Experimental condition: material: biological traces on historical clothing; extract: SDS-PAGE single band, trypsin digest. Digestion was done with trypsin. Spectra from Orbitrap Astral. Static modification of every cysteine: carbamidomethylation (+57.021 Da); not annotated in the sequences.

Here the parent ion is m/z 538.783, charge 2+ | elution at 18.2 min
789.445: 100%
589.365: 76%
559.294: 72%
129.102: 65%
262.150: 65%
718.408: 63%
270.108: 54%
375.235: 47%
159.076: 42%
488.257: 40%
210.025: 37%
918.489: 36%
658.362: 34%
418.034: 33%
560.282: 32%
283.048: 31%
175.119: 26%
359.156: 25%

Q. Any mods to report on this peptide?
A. No modification to report.

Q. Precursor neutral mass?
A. By the relation M = (m/z − 1.00728) × 2, M is 1075.551 Da.

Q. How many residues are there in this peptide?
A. 10 residues in total.

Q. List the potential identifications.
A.
* ASEAETLISR [0.99]

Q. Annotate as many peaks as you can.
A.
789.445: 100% y7
589.365: 76% y5
559.294: 72% none
129.102: 65% none
262.150: 65% y2
718.408: 63% y6
270.108: 54% b3-H2O
375.235: 47% y3
159.076: 42% b2
488.257: 40% none
210.025: 37% none
918.489: 36% y8
658.362: 34% none
418.034: 33% none
560.282: 32% none
283.048: 31% none
175.119: 26% y1
359.156: 25% b4

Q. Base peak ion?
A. What appears at m/z 789.445 is y7, namely the last 7 residues (AETLISR), charge 1+.